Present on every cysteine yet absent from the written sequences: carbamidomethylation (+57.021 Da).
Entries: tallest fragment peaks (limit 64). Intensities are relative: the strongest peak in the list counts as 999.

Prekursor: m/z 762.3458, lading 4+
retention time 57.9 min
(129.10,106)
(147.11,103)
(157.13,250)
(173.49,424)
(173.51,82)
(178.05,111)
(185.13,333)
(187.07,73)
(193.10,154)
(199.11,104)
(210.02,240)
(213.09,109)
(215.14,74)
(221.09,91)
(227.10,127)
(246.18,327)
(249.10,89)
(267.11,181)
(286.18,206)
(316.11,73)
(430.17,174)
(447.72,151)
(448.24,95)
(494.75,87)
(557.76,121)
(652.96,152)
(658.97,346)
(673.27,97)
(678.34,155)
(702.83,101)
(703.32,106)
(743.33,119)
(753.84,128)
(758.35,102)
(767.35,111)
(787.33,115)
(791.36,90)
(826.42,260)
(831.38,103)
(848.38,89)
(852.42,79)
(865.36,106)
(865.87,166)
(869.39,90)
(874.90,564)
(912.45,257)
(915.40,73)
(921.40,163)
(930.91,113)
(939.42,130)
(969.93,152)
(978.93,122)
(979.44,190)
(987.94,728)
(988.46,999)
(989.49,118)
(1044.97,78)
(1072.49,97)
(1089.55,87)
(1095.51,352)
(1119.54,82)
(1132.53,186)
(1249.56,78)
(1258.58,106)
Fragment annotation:
147.11: y1+ +K
246.18: y2+ +V
448.24: y4+ +SD
494.75: y9++
1089.55: y10+ +T
702.83: y13++ +DAE
767.35: y14++ +E
831.38: y15++ +Q
874.90: y16++ +S
939.42: y17++ +E
987.94: y18++ +P
658.97: y18+++
1044.97: y19++ +N
185.13: b2+ +AL
286.18: b3+ +T
1072.49: b12+
129.10: y1-H2O+
758.35: y14-H2O++
930.91: y17-NH3++
978.93: y18-H2O++
979.44: y18-NH3++
869.39: b10-H2O+
157.13: a2+
316.11: int. EDA
Best candidate: ALTPDSASSGANPESQEDAETPAKEDSDVK
P(correct): 0.90
Could also be: none
Formula: C123H196N34O56
Matched intensity: 41%
Cleavages seen: 14 of 29
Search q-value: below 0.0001
Stretches of unproven order: A1-L2, P4-A11, D18-E20, P22-D26, S27-D28

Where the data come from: Species sampled: Mus musculus. The digest was prepared with trypsin. The peptide ions were fragmented by HCD; the mass spectrometer was Orbitrap Fusion Lumos.